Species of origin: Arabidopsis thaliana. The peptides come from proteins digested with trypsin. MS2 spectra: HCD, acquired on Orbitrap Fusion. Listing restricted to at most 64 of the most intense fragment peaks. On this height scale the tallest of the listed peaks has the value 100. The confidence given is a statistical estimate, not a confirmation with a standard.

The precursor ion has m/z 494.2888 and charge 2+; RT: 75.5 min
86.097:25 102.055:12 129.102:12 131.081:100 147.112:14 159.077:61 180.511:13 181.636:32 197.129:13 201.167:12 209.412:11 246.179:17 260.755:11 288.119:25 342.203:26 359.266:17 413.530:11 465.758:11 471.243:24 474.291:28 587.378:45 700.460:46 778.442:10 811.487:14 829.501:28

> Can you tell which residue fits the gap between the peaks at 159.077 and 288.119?
That is a gap of 129.042, so it matches glutamate (E) (residue mass 129.043).

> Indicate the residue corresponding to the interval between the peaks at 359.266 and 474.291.
Subtraction gives 115.025, which matches the residue mass of aspartate (D) (115.027).

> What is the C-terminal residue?
Lysine, K.

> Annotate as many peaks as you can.
m/z 86.097: immonium L/I
m/z 102.055: immonium E
m/z 129.102: y1-H2O
m/z 131.081: a2
m/z 147.112: y1
m/z 159.077: b2
m/z 246.179: y2
m/z 288.119: b3
m/z 342.203: internal ILD
m/z 359.266: y3
m/z 471.243: internal EILD
m/z 474.291: y4
m/z 587.378: y5
m/z 700.460: y6
m/z 811.487: y7-H2O
m/z 829.501: y7

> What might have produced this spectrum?
SAEILDIVK
Estimated probability: 99%